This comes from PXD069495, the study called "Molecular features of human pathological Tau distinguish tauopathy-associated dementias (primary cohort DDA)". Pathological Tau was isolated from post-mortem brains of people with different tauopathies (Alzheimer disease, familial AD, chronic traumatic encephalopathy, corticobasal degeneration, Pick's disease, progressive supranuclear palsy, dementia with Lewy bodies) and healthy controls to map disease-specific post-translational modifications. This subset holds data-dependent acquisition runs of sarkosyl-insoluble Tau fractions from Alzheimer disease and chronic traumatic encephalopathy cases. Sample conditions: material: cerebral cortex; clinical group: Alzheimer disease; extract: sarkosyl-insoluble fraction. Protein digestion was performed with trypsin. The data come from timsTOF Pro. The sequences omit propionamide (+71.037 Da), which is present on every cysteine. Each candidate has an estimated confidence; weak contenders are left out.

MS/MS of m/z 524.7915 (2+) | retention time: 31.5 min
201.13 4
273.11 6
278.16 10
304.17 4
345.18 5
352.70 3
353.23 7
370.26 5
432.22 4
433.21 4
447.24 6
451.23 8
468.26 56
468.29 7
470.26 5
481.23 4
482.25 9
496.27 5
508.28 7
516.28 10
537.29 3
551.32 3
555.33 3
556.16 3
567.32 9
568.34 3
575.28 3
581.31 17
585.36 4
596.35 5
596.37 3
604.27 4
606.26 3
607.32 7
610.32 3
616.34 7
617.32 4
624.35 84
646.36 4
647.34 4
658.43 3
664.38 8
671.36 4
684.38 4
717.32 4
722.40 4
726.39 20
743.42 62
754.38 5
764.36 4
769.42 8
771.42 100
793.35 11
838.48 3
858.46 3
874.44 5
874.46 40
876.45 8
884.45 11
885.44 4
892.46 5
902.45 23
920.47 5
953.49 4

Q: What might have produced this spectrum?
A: RPVDVGFMK (99%)

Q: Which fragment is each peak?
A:
* 278.16 = y2
* 482.25 = y4
* 581.31 = y5
* 892.46 = y8
* 353.23 = b3
* 468.26 = b4
* 567.32 = b5
* 624.35 = b6
* 771.42 = b7
* 902.45 = b8
* 874.44 = y8-H2O
* 451.23 = b4-NH3
* 607.32 = b6-NH3
* 304.17 = b6-NH3^2
* 754.38 = b7-NH3
* 884.45 = b8-H2O
* 885.44 = b8-NH3
* 596.35 = a6
* 743.42 = a7
* 874.46 = a8
* 516.28 = parent-NH3^2

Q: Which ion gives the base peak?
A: It is b7 at m/z 771.42: the first 7 residues (RPVDVGF), charge 1+.

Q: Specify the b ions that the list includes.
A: b3, b4, b5, b6, b7 and b8.

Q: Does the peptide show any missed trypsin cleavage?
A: Count: 0.